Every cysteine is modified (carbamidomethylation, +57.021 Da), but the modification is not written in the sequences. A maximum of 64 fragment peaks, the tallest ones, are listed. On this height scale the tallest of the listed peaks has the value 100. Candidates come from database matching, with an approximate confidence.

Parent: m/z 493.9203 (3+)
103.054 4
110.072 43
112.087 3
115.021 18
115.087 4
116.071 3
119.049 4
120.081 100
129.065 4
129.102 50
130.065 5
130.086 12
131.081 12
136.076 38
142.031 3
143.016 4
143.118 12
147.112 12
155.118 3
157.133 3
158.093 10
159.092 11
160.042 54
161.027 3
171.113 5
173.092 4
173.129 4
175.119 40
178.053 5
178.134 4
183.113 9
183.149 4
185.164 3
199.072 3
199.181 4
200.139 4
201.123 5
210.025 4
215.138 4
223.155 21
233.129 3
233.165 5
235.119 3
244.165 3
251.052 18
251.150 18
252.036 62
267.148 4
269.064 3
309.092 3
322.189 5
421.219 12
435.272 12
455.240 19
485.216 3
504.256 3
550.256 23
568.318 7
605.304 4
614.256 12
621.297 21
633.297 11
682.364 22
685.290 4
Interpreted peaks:
y1+: 175.12
y3+: 485.22
y4+: 614.26
y5+: 685.29
b2+: 251.15
b4+: 455.24
b5+: 568.32
b6+: 682.36
y1-NH3+: 158.09
y3-CH4SO+: 421.22
y4-CH4SO+: 550.26
y5-CH4SO+: 621.30
y8-H2O++: 504.26
a2+: 223.16
internal GL-CO: 143.12
internal GL: 171.11
immonium H: 110.07
immonium R-NH3: 112.09
immonium F: 120.08
immonium Y: 136.08
Shortlist:
1. HIFGLNIAEYM[Oxidation]R, probability 0.99
Modified residues: oxidation on M11
Chemical formula: C67H102N18O18S
Monoisotopic mass: 1478.7340 Da
Mass error: +3.4 ppm
Bond coverage: 8 of 11
From protein: 60S ribosomal protein L5-B (rpl5.L, Q8AVI7)
Residues: 198-209
Precursor neutral mass: 1478.739 Da
Stretches of unproven order: H1-I2, F3-G4, Y10-M11

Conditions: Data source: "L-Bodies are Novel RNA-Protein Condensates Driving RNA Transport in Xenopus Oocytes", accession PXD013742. The sample was obtained from Xenopus laevis. The study isolates L-bodies, RNA-protein condensates involved in RNA localization in Xenopus oocytes, and characterizes their proteome. Cross-linked stage II oocyte lysate was separated by size-exclusion chromatography, and void-volume fraction pools were immunoprecipitated with antibodies against an hnRNP protein or Staufen, or with control IgG, for LC-MS/MS. Sample details: material: oocyte lysate, cross-linked, size-exclusion void-volume fractions; time: stage II oocyte. The proteins had been digested by trypsin. Instrument = Q Exactive.